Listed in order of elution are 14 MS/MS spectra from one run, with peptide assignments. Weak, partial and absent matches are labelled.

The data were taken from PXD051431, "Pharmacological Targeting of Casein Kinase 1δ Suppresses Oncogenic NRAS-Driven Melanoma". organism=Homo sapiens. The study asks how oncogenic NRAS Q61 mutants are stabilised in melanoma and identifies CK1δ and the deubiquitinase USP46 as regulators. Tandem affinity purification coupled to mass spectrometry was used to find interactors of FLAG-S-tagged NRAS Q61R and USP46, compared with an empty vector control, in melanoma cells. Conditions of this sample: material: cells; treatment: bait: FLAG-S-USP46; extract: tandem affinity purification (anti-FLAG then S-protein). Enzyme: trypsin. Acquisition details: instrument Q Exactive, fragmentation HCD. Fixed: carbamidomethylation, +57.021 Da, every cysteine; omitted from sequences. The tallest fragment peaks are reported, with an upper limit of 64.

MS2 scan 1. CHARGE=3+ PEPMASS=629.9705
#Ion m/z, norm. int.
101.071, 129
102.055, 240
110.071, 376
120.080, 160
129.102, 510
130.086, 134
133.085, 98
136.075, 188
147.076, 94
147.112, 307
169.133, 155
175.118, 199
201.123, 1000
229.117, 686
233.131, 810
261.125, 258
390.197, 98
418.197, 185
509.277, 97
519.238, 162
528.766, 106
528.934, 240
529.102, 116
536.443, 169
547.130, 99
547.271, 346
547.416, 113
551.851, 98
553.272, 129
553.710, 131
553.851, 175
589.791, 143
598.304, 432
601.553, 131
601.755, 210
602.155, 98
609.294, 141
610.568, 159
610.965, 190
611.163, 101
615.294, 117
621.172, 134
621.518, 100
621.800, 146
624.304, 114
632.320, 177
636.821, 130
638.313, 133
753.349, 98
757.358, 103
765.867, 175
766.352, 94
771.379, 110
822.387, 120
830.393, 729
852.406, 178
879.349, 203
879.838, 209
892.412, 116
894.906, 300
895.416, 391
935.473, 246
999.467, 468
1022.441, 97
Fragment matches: {"147.11": "y1 +K", "390.20": "y3 +NE", "519.24": "y4 +Q(deam)", "632.32": "y5 +L", "636.82": "y10 2+", "765.87": "y12 2+ +EE", "830.39": "y13 2+ +E", "894.91": "y14 2+ +E", "229.12": "b2 +VE", "129.10": "y1-H2O", "130.09": "y1-NH3", "615.29": "y5-NH3", "757.36": "y12-NH3 2+", "201.12": "a2", "101.07": "imm(Q)", "102.06": "imm(E)"}
Possible peptides:
1. VEEEEERNQILQ(deam)NEK | probable
Calculated monoisotopic mass: 1886.8858 Da; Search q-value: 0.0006; From protein: Myosin-10 (MYH10, P35580)

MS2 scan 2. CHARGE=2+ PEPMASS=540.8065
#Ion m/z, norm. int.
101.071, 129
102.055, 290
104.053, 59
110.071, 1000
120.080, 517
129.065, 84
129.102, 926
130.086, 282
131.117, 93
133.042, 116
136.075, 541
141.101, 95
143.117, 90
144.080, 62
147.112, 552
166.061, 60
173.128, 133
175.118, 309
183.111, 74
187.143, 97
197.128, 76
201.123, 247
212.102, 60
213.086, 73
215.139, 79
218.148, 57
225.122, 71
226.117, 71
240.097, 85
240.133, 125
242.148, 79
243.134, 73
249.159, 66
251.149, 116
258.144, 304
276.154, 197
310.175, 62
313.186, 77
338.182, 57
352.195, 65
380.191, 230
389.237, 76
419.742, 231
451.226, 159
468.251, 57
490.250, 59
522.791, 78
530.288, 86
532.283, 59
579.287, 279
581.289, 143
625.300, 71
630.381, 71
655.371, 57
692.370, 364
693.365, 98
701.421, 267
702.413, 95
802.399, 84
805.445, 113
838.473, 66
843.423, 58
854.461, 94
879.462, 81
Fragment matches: {"147.11": "y1 +K", "276.15": "y2 +E", "389.24": "y3 +I", "630.38": "y5 +QI", "701.42": "y6 +A", "838.47": "y7 +H", "419.74": "y7 2+", "243.13": "b2 +(fo)-TL", "380.19": "b3 +H", "451.23": "b4 +A", "226.12": "b4 2+", "579.29": "b5 +Q", "692.37": "b6 +I", "805.45": "b7 +I", "129.10": "y1-H2O", "130.09": "y1-NH3", "258.14": "y2-H2O", "225.12": "b2-H2O", "102.06": "a1", "215.14": "a2", "352.20": "a3", "242.15": "internal QI", "251.15": "internal LH", "313.19": "internal AQI", "101.07": "imm(Q)", "110.07": "imm(H)"}
Possible peptides:
1. (fo)-TLHAQIIEK | probable
Calculated monoisotopic mass: 1079.5975 Da; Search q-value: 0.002; From protein: Angiomotin (AMOT, Q4VCS5)

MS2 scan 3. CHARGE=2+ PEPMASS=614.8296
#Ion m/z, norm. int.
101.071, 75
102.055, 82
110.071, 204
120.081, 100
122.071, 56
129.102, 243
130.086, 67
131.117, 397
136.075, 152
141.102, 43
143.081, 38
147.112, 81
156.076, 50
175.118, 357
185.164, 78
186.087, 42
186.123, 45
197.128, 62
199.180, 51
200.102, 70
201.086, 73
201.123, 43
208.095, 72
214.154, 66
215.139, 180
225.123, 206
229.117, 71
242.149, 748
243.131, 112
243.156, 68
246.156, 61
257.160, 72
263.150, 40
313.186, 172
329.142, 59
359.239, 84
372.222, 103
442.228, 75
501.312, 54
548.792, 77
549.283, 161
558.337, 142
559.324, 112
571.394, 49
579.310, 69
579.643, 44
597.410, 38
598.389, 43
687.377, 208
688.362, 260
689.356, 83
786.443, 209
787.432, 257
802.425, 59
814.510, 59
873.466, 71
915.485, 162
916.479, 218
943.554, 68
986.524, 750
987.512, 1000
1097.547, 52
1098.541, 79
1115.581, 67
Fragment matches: {"175.12": "y1 +R", "246.16": "y2 +A", "359.24": "y3 +L", "559.32": "y5 +AQ(deam)", "688.36": "y6 +E", "787.43": "y7 +V", "916.48": "y8 +E", "987.51": "y9 +A", "1115.58": "y10 +Q", "242.15": "b2 +IQ", "313.19": "b3 +A", "442.23": "b4 +E", "1097.55": "y10-H2O", "1098.54": "y10-NH3", "549.28": "y10-H2O 2+", "225.12": "b2-NH3", "214.15": "a2", "200.10": "internal QA", "201.09": "internal AE", "201.12": "internal EV-CO", "229.12": "internal EV", "101.07": "imm(Q)", "102.06": "imm(E)"}
Possible peptides:
1. IQAEVEAQ(deam)LAR | likely

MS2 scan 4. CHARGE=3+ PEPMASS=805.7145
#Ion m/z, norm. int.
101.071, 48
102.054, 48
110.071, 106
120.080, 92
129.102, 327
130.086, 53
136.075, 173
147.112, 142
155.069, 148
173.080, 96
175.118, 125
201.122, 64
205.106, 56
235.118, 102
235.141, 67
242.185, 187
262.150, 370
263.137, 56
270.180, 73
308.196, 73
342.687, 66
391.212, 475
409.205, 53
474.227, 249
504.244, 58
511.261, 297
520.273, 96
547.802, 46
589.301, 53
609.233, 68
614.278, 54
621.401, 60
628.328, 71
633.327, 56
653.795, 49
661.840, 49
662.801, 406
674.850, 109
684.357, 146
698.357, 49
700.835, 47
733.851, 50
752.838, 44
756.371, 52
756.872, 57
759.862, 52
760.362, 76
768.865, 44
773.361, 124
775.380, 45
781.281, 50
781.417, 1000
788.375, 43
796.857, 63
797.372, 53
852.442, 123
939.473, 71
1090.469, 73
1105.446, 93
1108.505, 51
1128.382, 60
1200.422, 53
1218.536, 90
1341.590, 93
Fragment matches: {"175.12": "y1 +R", "262.15": "y2 +S", "474.23": "y4 +PD", "684.36": "y6 +PI", "342.69": "y6 2+", "781.42": "y7 +P", "391.21": "y7 2+", "852.44": "y8 +A", "939.47": "y9 +S", "609.23": "b5", "1105.45": "b11", "1218.54": "b12 +L", "511.26": "b5-H3PO4", "504.24": "b11-H3PO4 2+", "589.30": "b13-H3PO4 2+", "768.87": "b17-H3PO4 2+", "308.20": "internal PPI", "520.27": "internal PPIPD"}
Possible peptides:
1. SRS(ph)PTPPSSAGLGSNSAPPIPDSR | possible
2. SRSPT(ph)PPSSAGLGSNSAPPIPDSR | unlikely
3. S(ph)RSPTPPSSAGLGSNSAPPIPDSR | unlikely
The fragments leave the site open.
From protein: Calcium homeostasis endoplasmic reticulum protein (CHERP, Q8IWX8)

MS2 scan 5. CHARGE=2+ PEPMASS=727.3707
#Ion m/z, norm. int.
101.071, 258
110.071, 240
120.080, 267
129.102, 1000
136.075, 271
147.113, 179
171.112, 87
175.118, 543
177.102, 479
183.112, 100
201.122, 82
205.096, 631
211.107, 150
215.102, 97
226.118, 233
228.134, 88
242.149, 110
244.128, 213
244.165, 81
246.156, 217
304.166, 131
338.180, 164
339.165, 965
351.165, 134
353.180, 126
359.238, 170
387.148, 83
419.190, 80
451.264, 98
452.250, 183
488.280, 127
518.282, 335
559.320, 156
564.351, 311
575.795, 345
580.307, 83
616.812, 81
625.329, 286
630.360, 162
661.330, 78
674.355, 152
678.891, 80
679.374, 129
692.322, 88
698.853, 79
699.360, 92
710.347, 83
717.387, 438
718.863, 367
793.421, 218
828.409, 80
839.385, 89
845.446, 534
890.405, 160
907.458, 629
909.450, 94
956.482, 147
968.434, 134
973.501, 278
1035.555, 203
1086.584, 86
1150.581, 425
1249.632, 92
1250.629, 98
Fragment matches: {"175.12": "y1 +R", "338.18": "y2 +Y", "451.26": "y3 +L", "564.35": "y4 +L", "679.37": "y5 +D", "793.42": "y6 +N", "907.46": "y7 +N", "1035.56": "y8 +K", "518.28": "y8 2+", "1150.58": "y9 +D", "575.80": "y9 2+", "625.33": "y10 2+ +V", "698.85": "y11 2+ +F", "205.10": "b2 +GF", "304.17": "b3 +V", "419.19": "b4 +D", "661.33": "b6 +KN", "890.41": "b8 +ND", "616.81": "y10-NH3 2+", "177.10": "a2", "718.86": "precursor-NH3 2+", "215.10": "internal VD", "244.13": "internal DK", "120.08": "imm(F)", "136.08": "imm(Y)", "699.36": "y11 2+ iso1"}
Possible peptides:
1. GFVDKNNDLLYR | confident
Calculated monoisotopic mass: 1452.7361 Da; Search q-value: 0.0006; From protein: Unconventional myosin-Ib (MYO1B, O43795)

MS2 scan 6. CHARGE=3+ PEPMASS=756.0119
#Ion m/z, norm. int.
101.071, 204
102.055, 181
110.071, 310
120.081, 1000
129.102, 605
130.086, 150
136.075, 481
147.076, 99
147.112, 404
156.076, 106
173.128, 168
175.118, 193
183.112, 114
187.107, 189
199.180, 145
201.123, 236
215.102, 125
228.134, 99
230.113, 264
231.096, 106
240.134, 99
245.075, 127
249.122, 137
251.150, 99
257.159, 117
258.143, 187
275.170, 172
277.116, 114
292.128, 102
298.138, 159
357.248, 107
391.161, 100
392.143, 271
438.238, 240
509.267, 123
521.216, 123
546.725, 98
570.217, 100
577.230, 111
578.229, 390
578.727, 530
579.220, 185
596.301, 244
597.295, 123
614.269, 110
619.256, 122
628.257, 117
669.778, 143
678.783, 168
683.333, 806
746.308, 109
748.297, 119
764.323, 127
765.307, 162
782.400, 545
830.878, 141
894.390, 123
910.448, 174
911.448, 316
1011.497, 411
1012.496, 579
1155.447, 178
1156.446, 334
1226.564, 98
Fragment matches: {"147.11": "y1 +K", "275.17": "y2 +Q", "438.24": "y3 +Y", "509.27": "y4 +A", "596.30": "y5 +S", "683.33": "y6 +S", "782.40": "y7 +V", "910.45": "y8 +Q", "1011.50": "y9 +T", "391.16": "b3 +M(ox)DK", "577.23": "b5 +N(deam)A", "765.31": "b7 +ST", "521.22": "b9 2+ +FE", "1156.45": "b10 +D", "578.73": "b10 2+", "628.26": "b11 2+ +V", "678.78": "b12 2+ +T", "129.10": "y1-H2O", "130.09": "y1-NH3", "257.16": "y2-H2O", "258.14": "y2-NH3", "570.22": "b10-NH3 2+", "619.26": "b11-H2O 2+", "669.78": "b12-H2O 2+", "173.13": "internal VT-CO", "183.11": "internal VT-H2O", "187.11": "internal VS", "201.12": "internal VT", "215.10": "internal DV", "228.13": "internal QV", "230.11": "internal TQ", "245.08": "internal ED", "249.12": "internal TF", "277.12": "internal FE", "292.13": "internal YQ", "392.14": "internal FED", "101.07": "imm(Q)", "102.06": "imm(E)", "120.08": "imm(F)", "136.08": "imm(Y)"}
Possible peptides:
1. M(ox)DKN(deam)ASTFEDVTQVSSAYQK | probable
Calculated monoisotopic mass: 2265.0107 Da; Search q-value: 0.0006; From protein: Src substrate cortactin (CTTN, Q14247)

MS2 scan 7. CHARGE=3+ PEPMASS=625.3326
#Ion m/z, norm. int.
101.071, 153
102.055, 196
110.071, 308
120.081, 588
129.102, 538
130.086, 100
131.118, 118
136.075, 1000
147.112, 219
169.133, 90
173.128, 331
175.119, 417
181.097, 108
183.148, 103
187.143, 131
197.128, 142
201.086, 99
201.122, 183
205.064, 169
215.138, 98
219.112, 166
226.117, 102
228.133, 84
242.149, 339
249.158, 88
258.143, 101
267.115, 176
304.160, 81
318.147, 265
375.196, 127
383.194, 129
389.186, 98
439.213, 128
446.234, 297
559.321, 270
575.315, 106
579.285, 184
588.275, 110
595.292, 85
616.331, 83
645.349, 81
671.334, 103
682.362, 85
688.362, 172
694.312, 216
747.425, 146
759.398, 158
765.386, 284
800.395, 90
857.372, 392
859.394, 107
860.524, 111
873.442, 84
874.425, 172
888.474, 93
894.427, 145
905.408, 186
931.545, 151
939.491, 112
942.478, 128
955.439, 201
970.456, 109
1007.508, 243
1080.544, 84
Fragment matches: {"175.12": "y1 +R", "304.16": "y2 +E", "375.20": "y3 +A", "446.23": "y4 +A", "559.32": "y5 +L", "688.36": "y6 +E", "759.40": "y7 +A", "873.44": "y8 +N", "888.47": "b8", "671.33": "y6-NH3", "102.06": "imm(E)"}
Possible peptides:
1. KTTLQ(deam)VDTLNAELAAER | likely
2. KTTLQVDTLN(deam)AELAAER | unlikely
The fragments leave the site open.
From protein: Myosin-10 (MYH10, P35580)

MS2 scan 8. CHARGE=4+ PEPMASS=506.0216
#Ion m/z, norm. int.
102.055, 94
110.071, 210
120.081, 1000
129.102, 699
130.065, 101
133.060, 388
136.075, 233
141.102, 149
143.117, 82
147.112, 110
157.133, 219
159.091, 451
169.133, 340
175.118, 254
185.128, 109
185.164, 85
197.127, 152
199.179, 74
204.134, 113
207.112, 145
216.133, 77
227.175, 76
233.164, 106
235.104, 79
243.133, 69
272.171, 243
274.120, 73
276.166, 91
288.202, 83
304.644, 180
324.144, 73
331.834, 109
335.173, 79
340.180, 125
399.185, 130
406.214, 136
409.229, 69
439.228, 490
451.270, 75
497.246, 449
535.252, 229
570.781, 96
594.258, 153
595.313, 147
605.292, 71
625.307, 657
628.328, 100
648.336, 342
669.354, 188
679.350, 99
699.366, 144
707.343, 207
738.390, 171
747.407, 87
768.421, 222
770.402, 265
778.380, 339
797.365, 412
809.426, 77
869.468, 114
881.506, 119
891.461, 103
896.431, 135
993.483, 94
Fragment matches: {"175.12": "y1 +R", "272.17": "y2 +P", "409.23": "y3 +H", "595.31": "y4 +W", "797.37": "y6 +SD", "399.19": "y6 2+", "896.43": "y7 +V", "993.48": "y8 +P", "497.25": "y8 2+", "331.83": "y8 3+", "570.78": "y9 2+ +F", "669.35": "b7", "768.42": "b8 +V", "881.51": "b9 +L", "451.27": "b5-H2O", "129.10": "a2", "216.13": "a3", "169.13": "internal PV-CO", "197.13": "internal PV", "324.14": "internal WH", "102.06": "imm(E)", "110.07": "imm(H)", "120.08": "imm(F)", "159.09": "imm(W)"}
Possible peptides:
1. GVSKPEAVLFPVSDWHPR | confident
Calculated monoisotopic mass: 2020.0530 Da; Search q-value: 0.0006; From protein: Integrin alpha-5 (ITGA5, P08648)

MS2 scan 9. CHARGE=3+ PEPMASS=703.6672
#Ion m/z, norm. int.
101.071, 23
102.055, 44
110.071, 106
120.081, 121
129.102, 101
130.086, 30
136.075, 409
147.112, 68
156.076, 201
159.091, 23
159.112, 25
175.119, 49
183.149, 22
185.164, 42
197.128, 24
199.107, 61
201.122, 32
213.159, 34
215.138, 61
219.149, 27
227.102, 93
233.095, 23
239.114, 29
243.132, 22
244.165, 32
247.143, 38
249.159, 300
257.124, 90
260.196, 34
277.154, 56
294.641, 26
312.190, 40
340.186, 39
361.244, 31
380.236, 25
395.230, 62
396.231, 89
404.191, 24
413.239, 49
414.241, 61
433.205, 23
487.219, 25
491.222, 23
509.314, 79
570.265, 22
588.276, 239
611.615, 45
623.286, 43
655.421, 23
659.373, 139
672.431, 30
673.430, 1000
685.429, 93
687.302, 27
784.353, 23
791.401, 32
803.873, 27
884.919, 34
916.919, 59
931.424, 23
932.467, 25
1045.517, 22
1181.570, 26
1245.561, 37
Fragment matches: {"156.08": "y1 +H", "257.12": "y2 +T", "404.19": "y3 +F", "491.22": "y4 +S", "588.28": "y5 +P", "294.64": "y5 2+", "803.87": "y14 2+", "916.92": "y16 2+ +PE", "611.62": "y16 3+", "277.15": "b2 +YL", "239.11": "y2-H2O", "570.27": "y5-H2O", "884.92": "y16-CH4SO 2+", "249.16": "a2", "340.19": "internal LPE", "433.21": "internal PSFT", "487.22": "internal PELM(ox)", "687.30": "internal PELM(ox)AE", "102.06": "imm(E)", "110.07": "imm(H)", "120.08": "imm(F)", "136.08": "imm(Y)"}
Possible peptides:
1. YLPELM(ox)AEKDSLDPSFTH | probable
Calculated monoisotopic mass: 2107.9772 Da; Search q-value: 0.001

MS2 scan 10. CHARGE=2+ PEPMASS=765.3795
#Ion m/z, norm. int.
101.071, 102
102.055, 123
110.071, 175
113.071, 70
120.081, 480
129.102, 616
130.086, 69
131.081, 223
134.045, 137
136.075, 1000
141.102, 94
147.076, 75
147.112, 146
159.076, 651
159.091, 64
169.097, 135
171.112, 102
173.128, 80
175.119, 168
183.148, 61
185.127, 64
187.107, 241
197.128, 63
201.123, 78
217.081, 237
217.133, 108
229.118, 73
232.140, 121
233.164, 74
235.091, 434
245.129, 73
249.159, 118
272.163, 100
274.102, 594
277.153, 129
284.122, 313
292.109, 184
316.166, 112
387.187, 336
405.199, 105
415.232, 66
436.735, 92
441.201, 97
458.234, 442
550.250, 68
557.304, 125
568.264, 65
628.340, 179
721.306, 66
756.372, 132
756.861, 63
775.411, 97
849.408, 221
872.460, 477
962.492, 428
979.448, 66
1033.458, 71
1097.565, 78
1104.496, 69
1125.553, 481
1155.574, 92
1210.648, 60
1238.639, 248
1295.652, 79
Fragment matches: {"134.05": "y1 +D", "235.09": "y2 +T", "292.11": "y3 +G", "405.20": "y4 +L", "568.26": "y5 +Y", "849.41": "b9", "962.49": "b10 +I", "1125.55": "b11 +Y", "1238.64": "b12 +L", "1295.65": "b13 +G", "217.08": "y2-H2O", "274.10": "y3-H2O", "387.19": "y4-H2O", "550.25": "y5-H2O", "1097.57": "a11", "1210.65": "a12", "756.37": "precursor-H2O 2+", "756.86": "precursor-NH3 2+", "131.08": "internal GT-CO", "159.08": "internal GT", "171.11": "internal IG", "201.12": "internal DI-CO", "229.12": "internal DI", "249.16": "internal IY-CO", "272.16": "internal LGT", "277.15": "internal IY", "120.08": "imm(F)", "136.08": "imm(Y)"}
Possible peptides:
1. KIGSGSFGDIYLGTD | probable
Calculated monoisotopic mass: 1528.7409 Da; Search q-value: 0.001; From protein: Casein kinase I isoform delta (CSNK1D, P48730)

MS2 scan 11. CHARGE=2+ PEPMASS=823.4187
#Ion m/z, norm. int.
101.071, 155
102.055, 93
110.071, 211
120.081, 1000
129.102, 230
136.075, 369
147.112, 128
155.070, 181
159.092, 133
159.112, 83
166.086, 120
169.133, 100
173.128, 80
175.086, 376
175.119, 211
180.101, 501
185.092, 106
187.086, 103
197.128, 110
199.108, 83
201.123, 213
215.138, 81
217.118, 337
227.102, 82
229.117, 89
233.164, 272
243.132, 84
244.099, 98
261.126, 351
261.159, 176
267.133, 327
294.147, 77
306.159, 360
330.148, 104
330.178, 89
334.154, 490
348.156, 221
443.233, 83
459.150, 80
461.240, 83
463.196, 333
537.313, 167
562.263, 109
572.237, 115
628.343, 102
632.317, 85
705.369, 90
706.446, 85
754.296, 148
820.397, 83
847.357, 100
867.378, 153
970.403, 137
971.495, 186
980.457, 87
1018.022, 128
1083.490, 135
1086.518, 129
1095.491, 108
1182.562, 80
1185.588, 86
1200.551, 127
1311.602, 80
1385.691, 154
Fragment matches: {"166.09": "y1 +F", "267.13": "y2 +T", "971.50": "y9", "1086.52": "y10 +D", "1185.59": "y11 +V", "1385.69": "y13 +SL", "261.13": "b2 +IM(ox)", "348.16": "b3 +S", "461.24": "b4 +L", "197.13": "b2-CH4SO", "330.15": "b3-H2O", "443.23": "b4-H2O", "110.07": "imm(H)", "120.08": "imm(F)"}
Possible peptides:
1. IM(ox)SLVDPNHSGLVTF | confident
Calculated monoisotopic mass: 1644.8181 Da; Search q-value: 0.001; From protein: Alpha-actinin-4 (ACTN4, O43707)

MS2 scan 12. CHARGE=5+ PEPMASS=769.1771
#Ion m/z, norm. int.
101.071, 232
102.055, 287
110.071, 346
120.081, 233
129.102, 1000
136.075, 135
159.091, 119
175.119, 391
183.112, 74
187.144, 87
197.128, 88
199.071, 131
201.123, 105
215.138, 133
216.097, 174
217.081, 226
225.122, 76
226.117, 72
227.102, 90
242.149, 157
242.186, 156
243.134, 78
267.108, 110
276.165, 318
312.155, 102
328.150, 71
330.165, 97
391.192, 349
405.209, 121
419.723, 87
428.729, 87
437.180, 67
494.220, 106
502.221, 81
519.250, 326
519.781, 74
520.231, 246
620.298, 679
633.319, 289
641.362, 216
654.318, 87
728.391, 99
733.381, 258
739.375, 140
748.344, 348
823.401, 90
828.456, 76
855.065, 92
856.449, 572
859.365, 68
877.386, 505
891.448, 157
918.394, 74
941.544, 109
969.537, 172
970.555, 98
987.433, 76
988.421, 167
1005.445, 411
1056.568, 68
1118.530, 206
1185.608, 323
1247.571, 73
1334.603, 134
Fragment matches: {"175.12": "y1 +R", "276.17": "y2 +T", "405.21": "y3 +E", "519.25": "y4 +N", "620.30": "y5 +T", "733.38": "y6 +L", "891.45": "y8 +GT", "242.19": "b2 +LK", "918.39": "b8", "855.07": "b22 3+", "502.22": "y4-NH3", "654.32": "internal PAENNK", "101.07": "imm(Q)", "102.06": "imm(E)", "110.07": "imm(H)", "120.08": "imm(F)", "159.09": "imm(W)"}
Possible peptides:
1. LKN(deam)GNM(ox)NEPAENNKPELTWVHEIFQGTLTNETR | possible
2. LKNGNM(ox)N(deam)EPAENNKPELTWVHEIFQGTLTNETR | unlikely
3. LKNGN(deam)M(ox)NEPAENNKPELTWVHEIFQGTLTNETR | unlikely
The fragments leave the site open.

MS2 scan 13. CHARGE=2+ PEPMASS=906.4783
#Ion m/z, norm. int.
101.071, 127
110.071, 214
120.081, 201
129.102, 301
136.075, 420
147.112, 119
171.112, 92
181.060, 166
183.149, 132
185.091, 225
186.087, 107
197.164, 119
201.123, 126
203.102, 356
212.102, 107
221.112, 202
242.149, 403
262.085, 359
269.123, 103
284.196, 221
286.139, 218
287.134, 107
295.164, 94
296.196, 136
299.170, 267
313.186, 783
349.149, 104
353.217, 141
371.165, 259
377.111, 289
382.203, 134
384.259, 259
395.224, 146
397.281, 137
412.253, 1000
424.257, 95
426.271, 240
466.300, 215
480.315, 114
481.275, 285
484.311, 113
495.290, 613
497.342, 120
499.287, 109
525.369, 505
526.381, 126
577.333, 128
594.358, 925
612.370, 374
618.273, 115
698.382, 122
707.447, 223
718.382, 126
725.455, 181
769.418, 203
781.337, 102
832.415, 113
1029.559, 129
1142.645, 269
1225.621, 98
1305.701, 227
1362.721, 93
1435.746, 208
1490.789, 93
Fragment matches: {"221.11": "y2 +TT", "525.37": "b5", "1029.56": "b9", "1142.65": "b10 +L", "1305.70": "b11 +Y", "1362.72": "b12 +G", "1490.79": "b13 +Q", "203.10": "y2-H2O", "101.07": "imm(Q)", "136.08": "imm(Y)"}
Possible peptides:
1. KLLGLPEDYLYGQTTT | probable
Calculated monoisotopic mass: 1810.9353 Da; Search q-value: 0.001; From protein: DNA topoisomerase 2-alpha (TOP2A, P11388)

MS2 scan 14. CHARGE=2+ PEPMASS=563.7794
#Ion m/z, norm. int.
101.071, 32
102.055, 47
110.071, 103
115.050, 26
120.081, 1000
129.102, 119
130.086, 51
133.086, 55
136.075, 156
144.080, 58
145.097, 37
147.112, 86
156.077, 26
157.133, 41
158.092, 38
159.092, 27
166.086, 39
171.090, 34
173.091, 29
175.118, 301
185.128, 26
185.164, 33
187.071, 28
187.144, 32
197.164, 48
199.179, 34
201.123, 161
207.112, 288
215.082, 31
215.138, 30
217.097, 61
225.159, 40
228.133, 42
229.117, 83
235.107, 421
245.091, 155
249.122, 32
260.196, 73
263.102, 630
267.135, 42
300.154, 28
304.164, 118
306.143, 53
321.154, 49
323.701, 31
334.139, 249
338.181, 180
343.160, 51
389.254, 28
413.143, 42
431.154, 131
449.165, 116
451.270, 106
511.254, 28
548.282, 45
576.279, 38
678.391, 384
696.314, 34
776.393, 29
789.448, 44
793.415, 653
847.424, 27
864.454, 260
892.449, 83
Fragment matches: {"175.12": "y1 +R", "338.18": "y2 +Y", "451.27": "y3 +L", "678.39": "y5 +IN", "793.42": "y6 +D", "864.45": "y7 +A", "263.10": "b2 +(fo)-SF", "334.14": "b3 +A", "449.17": "b4 +D", "158.09": "y1-NH3", "321.15": "y2-NH3", "548.28": "y4-NH3", "776.39": "y6-NH3", "847.42": "y7-NH3", "245.09": "b2-H2O", "431.15": "b4-H2O", "235.11": "a2", "306.14": "a3", "187.07": "internal AD", "201.12": "internal DI-CO", "228.13": "internal IN", "229.12": "internal DI", "300.15": "internal ADI", "343.16": "internal DIN", "120.08": "imm(F)", "136.08": "imm(Y)"}
Possible peptides:
1. (fo)-SFADINLYR | probable
Calculated monoisotopic mass: 1125.5455 Da; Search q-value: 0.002; From protein: GTPase NRas (NRAS, P01111)